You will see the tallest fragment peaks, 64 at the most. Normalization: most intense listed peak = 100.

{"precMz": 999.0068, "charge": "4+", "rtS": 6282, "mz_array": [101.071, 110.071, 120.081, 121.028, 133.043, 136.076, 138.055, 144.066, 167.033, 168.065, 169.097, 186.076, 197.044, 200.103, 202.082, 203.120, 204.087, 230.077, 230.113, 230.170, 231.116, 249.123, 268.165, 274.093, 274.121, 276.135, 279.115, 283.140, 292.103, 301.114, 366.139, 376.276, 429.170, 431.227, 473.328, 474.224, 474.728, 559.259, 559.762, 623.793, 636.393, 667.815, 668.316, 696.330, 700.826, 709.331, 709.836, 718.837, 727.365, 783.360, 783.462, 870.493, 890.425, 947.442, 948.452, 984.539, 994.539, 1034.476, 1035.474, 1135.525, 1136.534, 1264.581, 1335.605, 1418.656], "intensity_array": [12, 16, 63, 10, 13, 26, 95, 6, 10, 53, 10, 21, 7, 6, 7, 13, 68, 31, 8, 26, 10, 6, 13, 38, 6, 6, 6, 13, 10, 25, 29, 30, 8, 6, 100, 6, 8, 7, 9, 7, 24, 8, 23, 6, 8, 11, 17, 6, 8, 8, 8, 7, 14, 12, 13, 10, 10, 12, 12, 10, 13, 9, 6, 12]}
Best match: NDAQPAVYLFQPSPDQLHTGSASVVC[Carbamidomethyl]LLNSFYPK[TMT6plex]
Reliability: probable
Mods: carbamidomethylation on C26 and a TMT 6/10/11-plex tag on K34
Formula: C178[13C]4H275N44[15N]O54S
Monoisotopic mass: 3991.9981 Da
Precursor mass error: -0.0 ppm
Bonds covered: 10 of 33
Protein: Ig-like domain-containing protein (A0A8I3NNP1)
Location: 116-149
Organism: Canis lupus
Precursor neutral mass: 3991.998 Da
Order taken from the database: N1-D2, P5-V7, Y8-L28
Explained peaks: 101.07 -> Imm-Q, 110.07 -> Imm-H, 120.08 -> Imm-F, 133.04 -> Imm-C(cam), 136.08 -> Imm-Y, 202.08 -> a2, 230.08 -> b2, 230.17 -> intact tag, 268.17 -> internal-PAV, 301.11 -> b3, 376.28 -> y1, 429.17 -> b4, 431.23 -> internal-PAVY, 473.33 -> y2, 636.39 -> y3, 696.33 -> b7, 783.46 -> y4, 870.49 -> y5, 984.54 -> y6

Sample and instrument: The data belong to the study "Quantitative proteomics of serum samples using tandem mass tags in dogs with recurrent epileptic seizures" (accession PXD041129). The sample under study is from Canis lupus. Sample conditions: material: serum. The digest was prepared with trypsin. MS instrument: Q Exactive.